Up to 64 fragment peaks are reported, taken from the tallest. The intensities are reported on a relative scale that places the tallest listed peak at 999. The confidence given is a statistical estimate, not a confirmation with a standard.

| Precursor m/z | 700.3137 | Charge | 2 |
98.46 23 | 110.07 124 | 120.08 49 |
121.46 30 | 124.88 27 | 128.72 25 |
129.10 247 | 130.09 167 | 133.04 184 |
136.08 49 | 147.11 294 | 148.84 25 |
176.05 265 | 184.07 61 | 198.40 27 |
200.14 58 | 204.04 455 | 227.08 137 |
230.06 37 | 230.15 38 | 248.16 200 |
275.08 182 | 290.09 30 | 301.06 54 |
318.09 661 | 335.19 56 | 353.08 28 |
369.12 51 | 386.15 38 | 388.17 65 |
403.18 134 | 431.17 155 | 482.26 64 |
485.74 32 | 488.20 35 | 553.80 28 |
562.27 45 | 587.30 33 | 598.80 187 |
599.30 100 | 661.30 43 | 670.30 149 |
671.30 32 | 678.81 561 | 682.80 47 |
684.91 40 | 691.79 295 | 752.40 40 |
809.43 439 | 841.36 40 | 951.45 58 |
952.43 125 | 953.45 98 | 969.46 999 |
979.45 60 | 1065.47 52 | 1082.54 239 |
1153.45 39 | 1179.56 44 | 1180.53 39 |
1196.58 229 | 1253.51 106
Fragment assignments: y1 +K (147.11) | y2 +T (248.16) | y3 +S (335.19) | y4 +F (482.26) | y6 +NR (752.40) | y7 +G (809.43) | y8 +C[Carbamidomethyl] (969.46) | y9 +I (1082.54) | y10 +N (1196.58) | y10(2+) (598.80) | b1 +[Carbamyl]-C[Carbamidomethyl] (204.04) | b2 +N (318.09) | b3 +I (431.17) | b10 (1253.51) | y1-H2O (129.10) | y1-NH3 (130.09) | y2-H2O (230.15) | y8-H2O (951.45) | y8-NH3 (952.43) | y10-NH3 (1179.56) | b2-NH3 (301.06) | a1 (176.05) | a2 (290.09) | a3 (403.18) | parent-NH3(2+) (691.79) | int NIC[Carbamidomethyl] (388.17) | int C[Carbamidomethyl]GNR (488.20) | F immonium (120.08) | C(cam) immonium (133.04)
Likeliest peptide: [Carbamyl]-C[Carbamidomethyl]NIC[Carbamidomethyl]GNRFSTK 99%
Modified residues: carbamylation on the N-terminus, carbamidomethylation on C1 and carbamidomethylation on C4
Calculated mass: 1398.6133 Da
Explained intensity: 71%
Bond coverage: 9 of 10
Measured neutral mass: 1398.613 Da

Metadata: Material from Homo sapiens was analysed. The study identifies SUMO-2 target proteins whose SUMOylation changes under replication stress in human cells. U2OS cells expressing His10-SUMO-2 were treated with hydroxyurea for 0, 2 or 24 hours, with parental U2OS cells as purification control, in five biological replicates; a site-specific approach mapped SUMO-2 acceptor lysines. Experimental condition: strain: U2OS; treatment: hydroxyurea; time: 2 h; extract: His10-SUMO-2 conjugate purification (denaturing). Protease for the digest: trypsin. The fragmentation method was HCD.